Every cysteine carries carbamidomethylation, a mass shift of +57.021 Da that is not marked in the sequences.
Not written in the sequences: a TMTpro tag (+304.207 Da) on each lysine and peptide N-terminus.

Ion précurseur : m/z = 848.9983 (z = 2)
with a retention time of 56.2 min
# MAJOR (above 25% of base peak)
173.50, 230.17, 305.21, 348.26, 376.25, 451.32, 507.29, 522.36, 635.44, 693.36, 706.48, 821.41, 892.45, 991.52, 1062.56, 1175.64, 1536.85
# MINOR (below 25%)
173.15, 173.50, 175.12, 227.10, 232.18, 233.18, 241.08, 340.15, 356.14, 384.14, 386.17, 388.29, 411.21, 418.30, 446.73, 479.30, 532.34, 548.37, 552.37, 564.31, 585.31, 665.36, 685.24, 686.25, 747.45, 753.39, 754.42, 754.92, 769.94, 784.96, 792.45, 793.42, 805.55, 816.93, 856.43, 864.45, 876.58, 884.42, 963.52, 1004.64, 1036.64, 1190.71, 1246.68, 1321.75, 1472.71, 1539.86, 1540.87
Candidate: AMGEQAVALAK, 0.99
PTMs: only the fixed ones; Elemental formula: C62[13C]14H131N15[15N]4O21S; Calculated mass: 1695.9839 Da; Share of listed intensity explained: 65%; Bonds covered: 10 of 10; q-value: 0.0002; Measured neutral mass: 1695.982 Da; Residues whose order the peaks leave open: none
Matched peaks:
ion	m/z
cleaved tag	305.21
a1	348.26
b1	376.25
GEQA internal	386.17
y1	451.32
a2	479.30
b2	507.29
y2	522.36
b3	564.31
y3	635.44
a4	665.36
b4	693.36
y4	706.48
a5	793.42
y5	805.55
b5	821.41
a6	864.45
y6	876.58
b6	892.45
a7	963.52
b7	991.52
y7	1004.64
b8	1062.56
b9	1175.64
y9	1190.71
b10	1246.68
y10	1321.75

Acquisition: The sample is from Rattus norvegicus. For digestion, trypsin was used. Run on Orbitrap Fusion, fragmented with HCD.